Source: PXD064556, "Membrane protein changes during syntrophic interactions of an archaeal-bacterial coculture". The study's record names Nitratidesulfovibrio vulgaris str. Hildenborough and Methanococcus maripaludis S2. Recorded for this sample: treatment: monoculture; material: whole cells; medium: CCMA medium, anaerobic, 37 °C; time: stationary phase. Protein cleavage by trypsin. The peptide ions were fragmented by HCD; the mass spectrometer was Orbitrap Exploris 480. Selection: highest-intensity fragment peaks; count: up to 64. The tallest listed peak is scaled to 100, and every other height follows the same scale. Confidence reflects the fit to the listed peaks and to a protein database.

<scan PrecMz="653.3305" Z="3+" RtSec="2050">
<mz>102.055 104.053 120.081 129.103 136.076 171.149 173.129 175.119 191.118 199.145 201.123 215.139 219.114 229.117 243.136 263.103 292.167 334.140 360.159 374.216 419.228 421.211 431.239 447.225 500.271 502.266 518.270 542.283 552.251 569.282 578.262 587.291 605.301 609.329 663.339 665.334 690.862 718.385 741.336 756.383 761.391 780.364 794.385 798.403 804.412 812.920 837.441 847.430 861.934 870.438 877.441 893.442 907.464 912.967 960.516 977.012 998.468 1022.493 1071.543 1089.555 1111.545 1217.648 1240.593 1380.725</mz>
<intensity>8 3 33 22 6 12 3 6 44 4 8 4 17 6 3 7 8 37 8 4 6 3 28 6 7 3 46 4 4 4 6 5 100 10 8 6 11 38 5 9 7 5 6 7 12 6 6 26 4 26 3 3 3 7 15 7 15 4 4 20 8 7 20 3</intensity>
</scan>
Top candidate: AFDLMYKELEISSGAQR
Confidence: 99%
Elemental formula: C86H136N22O28S; Theoretical neutral mass: 1956.9615 Da; Mass error: +4.2 ppm; From protein: Aspartate--tRNA(Asp/Asn) ligase (aspS, Q6LWU0); Location: 352-368; Protein's organism: Methanococcus maripaludis; Measured neutral mass: 1956.970 Da; Order not shown by the fragments: A1-F2, A15-Q16
Matched peaks: y1 = 175.119, y3 = 374.216, y4 = 431.239, y5 = 518.270, y6 = 605.301, y7 = 718.385, y8 = 847.430, y9 = 960.516, y10 = 1089.555, y11 = 1217.648, y11²⁺ = 609.329, y12 = 1380.725, y12²⁺ = 690.862, y13²⁺ = 756.383, y14²⁺ = 812.920, y14³⁺ = 542.283, y15²⁺ = 870.438, b2 = 219.114, b3 = 334.140, b4 = 447.225, b5 = 578.262, b6 = 741.336, b8 = 998.468, b9 = 1111.545, b10 = 1240.593, y6-H2O = 587.291, y10-H2O = 1071.543, y14-NH3²⁺ = 804.412, a2 = 191.118, a4 = 419.228, internal-IS-CO = 173.129, internal-IS = 201.123, internal-EL-CO = 215.139, internal-DL = 229.117, internal-EL = 243.136, internal-FD = 263.103, internal-YK = 292.167, internal-DLM = 360.159, internal-YKE = 421.211, internal-KELE = 500.271, internal-MYKE = 552.251, imm E = 102.055, imm M = 104.053, imm F = 120.081, imm Y = 136.076